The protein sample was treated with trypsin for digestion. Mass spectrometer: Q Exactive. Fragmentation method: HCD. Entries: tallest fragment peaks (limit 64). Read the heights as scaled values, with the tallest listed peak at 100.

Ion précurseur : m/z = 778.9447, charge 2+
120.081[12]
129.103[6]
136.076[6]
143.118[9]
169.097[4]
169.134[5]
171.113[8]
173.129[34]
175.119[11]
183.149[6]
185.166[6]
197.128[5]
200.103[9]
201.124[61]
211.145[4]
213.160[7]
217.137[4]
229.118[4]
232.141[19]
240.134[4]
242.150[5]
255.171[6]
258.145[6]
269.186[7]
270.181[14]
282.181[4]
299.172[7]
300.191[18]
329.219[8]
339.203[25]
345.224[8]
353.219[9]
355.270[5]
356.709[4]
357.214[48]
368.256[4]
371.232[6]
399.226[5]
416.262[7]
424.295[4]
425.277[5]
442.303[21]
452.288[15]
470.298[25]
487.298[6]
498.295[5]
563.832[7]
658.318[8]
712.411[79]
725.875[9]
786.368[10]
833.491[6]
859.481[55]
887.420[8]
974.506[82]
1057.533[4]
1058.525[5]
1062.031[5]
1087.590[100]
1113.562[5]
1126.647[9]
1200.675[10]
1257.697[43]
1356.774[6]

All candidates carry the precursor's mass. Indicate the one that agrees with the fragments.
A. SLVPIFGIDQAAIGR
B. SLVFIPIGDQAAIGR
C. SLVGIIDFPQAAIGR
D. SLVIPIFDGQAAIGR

Option C. Totals of matched b and y ions: 9 for A, 9 for B, 17 for C and 9 for D.

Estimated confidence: 0.99
What each peak is: 1087.590 -> y10; 974.506 -> y9; 712.411 -> y7; 201.124 -> b2; 859.481 -> y8; 357.214 -> b4; 1257.697 -> y12; 173.129 -> a2; 339.203 -> b4-H2O; 470.298 -> b5; 442.303 -> a5; 232.141 -> y2; 300.191 -> b3; 452.288 -> b5-H2O; 270.181 -> int. LVG; 120.081 -> imm(F); 175.119 -> y1; 1200.675 -> y11; 143.118 -> int. GI-CO; 200.103 -> int. QA; 345.224 -> y3; 171.113 -> int. GI; 329.219 -> a4; 416.262 -> y4; 213.160 -> int. LV; 1356.774 -> y13; 487.298 -> y5; 185.166 -> int. LV-CO; 242.150 -> int. AIG; 399.226 -> int. GIID; 282.181 -> b3-H2O; 356.709 -> y7^2; 229.118 -> int. ID